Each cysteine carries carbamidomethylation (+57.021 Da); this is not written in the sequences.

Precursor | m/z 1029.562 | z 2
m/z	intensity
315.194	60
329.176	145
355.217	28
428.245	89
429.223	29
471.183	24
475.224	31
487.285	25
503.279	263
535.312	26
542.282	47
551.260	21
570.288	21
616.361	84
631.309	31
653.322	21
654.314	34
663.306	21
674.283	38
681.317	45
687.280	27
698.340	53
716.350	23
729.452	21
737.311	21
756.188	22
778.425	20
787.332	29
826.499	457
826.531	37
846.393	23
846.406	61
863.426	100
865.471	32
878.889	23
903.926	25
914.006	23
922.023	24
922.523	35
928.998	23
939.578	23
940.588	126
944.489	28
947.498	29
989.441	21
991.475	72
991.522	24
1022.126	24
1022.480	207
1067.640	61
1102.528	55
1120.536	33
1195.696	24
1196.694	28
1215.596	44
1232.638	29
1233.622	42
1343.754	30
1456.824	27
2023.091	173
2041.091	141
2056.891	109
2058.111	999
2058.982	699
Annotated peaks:
2058.111 → parent
826.499 → y8
503.279 → y5
329.176 → b3
863.426 → b8
428.245 → b4
616.361 → y6
991.475 → b9
1067.640 → y10
1102.528 → b10-NH3
698.340 → b7-H2O
1215.596 → b11-NH3
922.523 → y17++ isotope
865.471 → y16++
1232.638 → b11
1196.694 → y11 isotope
1456.824 → y13
922.023 → y17++
1195.696 → y11
716.350 → b7
846.393 → b8-NH3
939.578 → y9
729.452 → y7
Ranked matches:
1. TNIVSSNFQQLPLISTPAK [near certain, 99%]
Formula: C92H152N24O29; Calculated monoisotopic mass: 2057.1157 Da; Order taken from the database: T1-N2, S15-K19

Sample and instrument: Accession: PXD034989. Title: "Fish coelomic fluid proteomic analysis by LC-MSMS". Peptides were generated by digestion with trypsin. Instrument used: timsTOF Pro.